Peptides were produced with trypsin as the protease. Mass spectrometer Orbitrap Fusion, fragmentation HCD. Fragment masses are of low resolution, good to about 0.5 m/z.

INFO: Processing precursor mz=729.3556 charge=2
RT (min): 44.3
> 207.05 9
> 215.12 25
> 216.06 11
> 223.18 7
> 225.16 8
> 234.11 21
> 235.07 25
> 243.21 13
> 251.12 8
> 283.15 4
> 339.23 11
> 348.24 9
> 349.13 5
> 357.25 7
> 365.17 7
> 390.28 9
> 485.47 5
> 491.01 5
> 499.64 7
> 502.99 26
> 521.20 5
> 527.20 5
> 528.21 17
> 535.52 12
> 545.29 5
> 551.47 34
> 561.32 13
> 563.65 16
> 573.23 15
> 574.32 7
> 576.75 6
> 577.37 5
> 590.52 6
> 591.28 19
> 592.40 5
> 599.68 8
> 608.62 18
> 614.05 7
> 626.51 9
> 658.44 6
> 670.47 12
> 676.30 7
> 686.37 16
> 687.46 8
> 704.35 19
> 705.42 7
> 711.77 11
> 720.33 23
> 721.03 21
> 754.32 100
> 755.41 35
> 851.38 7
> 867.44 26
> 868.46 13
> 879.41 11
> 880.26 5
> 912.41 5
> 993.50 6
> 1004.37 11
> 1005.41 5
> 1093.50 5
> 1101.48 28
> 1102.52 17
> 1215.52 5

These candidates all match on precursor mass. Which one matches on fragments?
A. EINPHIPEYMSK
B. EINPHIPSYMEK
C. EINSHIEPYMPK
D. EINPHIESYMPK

Selected: A, EINPHIPEYMSK. Totals of matched b and y ions: 16 for A, 12 for B, 6 for C and 12 for D.

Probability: 0.99
What each peak is:
754.32  y6+
755.41  y6+ 13C
551.47  y9++
1101.48  y9+
502.99  y8++
867.44  y7+
215.12  a2+
720.33  prec-H2O++
234.11  y2+
591.28  b5+
704.35  b6+
1102.52  y9+ 13C
528.21  y4+
686.37  b6-H2O+
573.23  b5-H2O+
868.46  y7+ 13C
243.21  b2+
1004.37  y8+
339.23  b3-H2O+
225.16  b2-H2O+
687.46  b6-H2O+ 13C
365.17  y3+
357.25  b3+
676.30  a6+
705.42  b6+ 13C
1005.41  y8+ 13C
912.41  b8-H2O+
1215.52  y10+
1093.50  b9+
592.40  b5+ 13C